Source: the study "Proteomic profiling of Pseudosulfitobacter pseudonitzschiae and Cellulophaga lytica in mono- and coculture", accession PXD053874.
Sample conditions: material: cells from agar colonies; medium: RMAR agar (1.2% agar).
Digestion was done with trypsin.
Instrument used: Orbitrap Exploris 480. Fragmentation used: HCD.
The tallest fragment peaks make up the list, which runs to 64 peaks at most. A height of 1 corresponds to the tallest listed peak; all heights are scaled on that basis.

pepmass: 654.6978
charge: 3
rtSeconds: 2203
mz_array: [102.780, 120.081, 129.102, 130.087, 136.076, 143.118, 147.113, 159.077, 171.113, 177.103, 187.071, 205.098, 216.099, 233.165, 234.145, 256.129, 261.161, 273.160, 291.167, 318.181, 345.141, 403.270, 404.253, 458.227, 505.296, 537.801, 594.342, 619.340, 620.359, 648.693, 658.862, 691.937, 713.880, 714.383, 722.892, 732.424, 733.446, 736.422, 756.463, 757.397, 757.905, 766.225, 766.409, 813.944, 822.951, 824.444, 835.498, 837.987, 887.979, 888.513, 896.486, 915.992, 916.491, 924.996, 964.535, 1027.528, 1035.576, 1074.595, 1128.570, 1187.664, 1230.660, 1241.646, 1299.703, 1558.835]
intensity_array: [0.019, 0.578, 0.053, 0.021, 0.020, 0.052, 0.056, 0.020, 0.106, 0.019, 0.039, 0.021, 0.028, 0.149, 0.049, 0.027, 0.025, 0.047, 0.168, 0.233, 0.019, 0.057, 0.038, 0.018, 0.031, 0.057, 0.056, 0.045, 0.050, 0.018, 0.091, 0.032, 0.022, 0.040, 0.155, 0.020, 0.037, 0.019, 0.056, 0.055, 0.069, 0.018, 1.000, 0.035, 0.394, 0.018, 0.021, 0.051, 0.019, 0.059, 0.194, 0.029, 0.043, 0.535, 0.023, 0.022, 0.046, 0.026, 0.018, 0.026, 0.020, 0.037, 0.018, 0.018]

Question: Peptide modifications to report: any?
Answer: No, none.

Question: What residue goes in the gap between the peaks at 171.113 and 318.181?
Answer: With a residue mass of 147.068, phenylalanine (F) matches the gap of 147.068.

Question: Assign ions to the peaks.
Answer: 147.113 is y1, 234.145 is y2, 291.167 is y3, 404.253 is y4, 505.296 is y5, 619.340 is y6, 732.424 is y7, 1074.595 is y10, 537.801 is y10^2, 594.342 is y11^2, 658.862 is y12^2, 722.892 is y13^2, 766.409 is y14^2, 822.951 is y15^2, 896.486 is y16^2, 924.996 is y17^2, 171.113 is b2, 318.181 is b3, 1230.660 is b11, 1558.835 is b14, 129.102 is y1-H2O, 130.087 is y1-NH3, 273.160 is y3-H2O, 1299.703 is y12-NH3, 713.880 is y13-H2O^2, 714.383 is y13-NH3^2, 813.944 is y15-H2O^2, 887.979 is y16-NH3^2, 915.992 is y17-H2O^2, 916.491 is y17-NH3^2, 143.118 is a2, 648.693 is precursor-H2O^3, 177.103 is GF-CO internal, 205.098 is GF internal, 216.099 is SQ internal, 233.165 is FI-CO internal, 261.161 is FI internal, 345.141 is SQE internal, 458.227 is ISQE internal, 120.081 is imm(F)

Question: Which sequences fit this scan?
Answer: LGFISQEIGREINTIGSK - secure, 99%